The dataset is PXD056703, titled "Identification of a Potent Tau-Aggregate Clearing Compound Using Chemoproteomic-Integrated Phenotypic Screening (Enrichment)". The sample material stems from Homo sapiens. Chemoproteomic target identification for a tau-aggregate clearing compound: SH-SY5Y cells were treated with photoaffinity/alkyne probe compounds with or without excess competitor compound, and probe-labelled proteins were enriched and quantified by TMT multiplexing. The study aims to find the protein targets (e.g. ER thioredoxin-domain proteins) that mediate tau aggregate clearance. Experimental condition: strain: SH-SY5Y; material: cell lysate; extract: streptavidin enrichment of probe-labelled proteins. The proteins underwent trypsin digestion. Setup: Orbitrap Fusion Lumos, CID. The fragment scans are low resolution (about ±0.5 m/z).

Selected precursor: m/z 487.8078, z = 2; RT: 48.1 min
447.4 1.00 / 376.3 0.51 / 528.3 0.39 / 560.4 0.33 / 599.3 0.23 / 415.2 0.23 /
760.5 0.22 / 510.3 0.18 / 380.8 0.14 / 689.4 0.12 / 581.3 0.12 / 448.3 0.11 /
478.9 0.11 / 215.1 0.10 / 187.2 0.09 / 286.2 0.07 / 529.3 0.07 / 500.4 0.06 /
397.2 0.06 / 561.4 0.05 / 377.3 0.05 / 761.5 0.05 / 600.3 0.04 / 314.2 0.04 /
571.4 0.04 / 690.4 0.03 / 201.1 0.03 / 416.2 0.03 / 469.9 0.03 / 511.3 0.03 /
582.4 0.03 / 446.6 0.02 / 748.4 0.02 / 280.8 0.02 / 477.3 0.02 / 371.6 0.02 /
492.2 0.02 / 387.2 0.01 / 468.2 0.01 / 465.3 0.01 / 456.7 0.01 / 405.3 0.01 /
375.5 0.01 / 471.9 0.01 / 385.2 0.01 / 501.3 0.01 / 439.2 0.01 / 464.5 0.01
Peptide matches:
1) TLAEIAK[+229.1629]: 0.98
PTMs: a TMT 6/10/11-plex tag on K7
Error: -0.0 ppm
Intensity explained: 92%
Cleavages seen: 5 of 6
Observed mass: 973.601 Da
Order taken from the database: T1-L2
Marked peaks: a2 at 187.2, b2 at 215.1, b3 at 286.2, y1 at 376.3, y1 13C at 377.3, y5^2+ at 380.8, b4-H2O at 397.2, b4 at 415.2, b4 13C at 416.2, y2 at 447.4, y2 13C at 448.3, prec-H2O^2+ at 478.9, a5 at 500.4, b5-H2O at 510.3, b5 at 528.3, b5 13C at 529.3, y3 at 560.4, y3 13C at 561.4, a6 at 571.4, b6-H2O at 581.3, b6-H2O 13C at 582.4, b6 at 599.3, b6 13C at 600.3, y4 at 689.4, y4 13C at 690.4, y5 at 760.5, y5 13C at 761.5